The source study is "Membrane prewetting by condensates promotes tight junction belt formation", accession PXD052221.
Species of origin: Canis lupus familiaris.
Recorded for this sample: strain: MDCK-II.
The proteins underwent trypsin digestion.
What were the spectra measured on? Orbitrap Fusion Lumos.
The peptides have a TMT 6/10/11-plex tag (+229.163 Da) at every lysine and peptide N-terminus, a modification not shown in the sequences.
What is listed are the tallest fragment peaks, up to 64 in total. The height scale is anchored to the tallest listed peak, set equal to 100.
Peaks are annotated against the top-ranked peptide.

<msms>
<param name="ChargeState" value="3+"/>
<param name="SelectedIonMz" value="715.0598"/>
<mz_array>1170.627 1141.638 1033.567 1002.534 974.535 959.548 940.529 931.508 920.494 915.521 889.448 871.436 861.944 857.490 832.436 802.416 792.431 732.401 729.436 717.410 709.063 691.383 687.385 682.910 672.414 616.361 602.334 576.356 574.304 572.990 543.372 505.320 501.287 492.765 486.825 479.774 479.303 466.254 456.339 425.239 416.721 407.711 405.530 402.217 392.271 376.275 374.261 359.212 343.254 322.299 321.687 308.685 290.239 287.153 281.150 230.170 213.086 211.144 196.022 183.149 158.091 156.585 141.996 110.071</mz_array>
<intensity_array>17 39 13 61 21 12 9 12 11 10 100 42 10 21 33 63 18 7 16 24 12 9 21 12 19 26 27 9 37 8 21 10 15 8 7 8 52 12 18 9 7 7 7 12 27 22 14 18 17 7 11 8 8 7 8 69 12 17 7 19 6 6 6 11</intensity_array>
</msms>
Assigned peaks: none made
Putative IDs: no confident match
Measured neutral mass: 2142.158 Da